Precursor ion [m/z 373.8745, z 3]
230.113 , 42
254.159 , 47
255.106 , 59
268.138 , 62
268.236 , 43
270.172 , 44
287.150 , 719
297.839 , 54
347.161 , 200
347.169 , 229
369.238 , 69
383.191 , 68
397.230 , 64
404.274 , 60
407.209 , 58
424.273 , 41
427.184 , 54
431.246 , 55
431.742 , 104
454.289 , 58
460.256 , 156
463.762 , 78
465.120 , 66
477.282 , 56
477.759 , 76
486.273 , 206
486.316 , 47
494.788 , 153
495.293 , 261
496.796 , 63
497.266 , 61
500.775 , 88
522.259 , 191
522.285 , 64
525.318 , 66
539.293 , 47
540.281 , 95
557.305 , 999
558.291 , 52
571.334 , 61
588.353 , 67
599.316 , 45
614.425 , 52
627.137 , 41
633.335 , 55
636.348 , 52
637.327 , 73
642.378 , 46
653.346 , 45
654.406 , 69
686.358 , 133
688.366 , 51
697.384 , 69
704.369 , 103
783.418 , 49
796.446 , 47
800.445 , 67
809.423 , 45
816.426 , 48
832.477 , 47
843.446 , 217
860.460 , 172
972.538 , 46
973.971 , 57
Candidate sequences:
- MKFRPLGDR: confident, 99%
Monoisotopic mass: 1118.6019 Da | Precursor mass error: -0.2 ppm | Matched intensity: 36% | Backbone bonds with an ion: 6 of 8 | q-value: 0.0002 | Source protein: Co-chaperonin GroES (groES, B8H164) | Position in protein: 1-9 | Species: Caulobacter vibrioides
Annotation: 347.169: y3, 460.256: y4, 557.305: y5, 860.460: y7, 494.788: y8^2+, 407.209: b3, 539.293: y5-H2O, 540.281: y5-NH3, 843.446: y7-NH3, 486.273: y8-NH3^2+, 383.191: internal PLGD

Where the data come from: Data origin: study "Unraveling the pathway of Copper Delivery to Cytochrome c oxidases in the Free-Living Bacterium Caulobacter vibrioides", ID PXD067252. The sample analysed here came from Caulobacter vibrioides NA1000. The sample: strain: NA1000; material: whole cells. The digestion used trypsin. Note that the instrument was timsTOF Pro.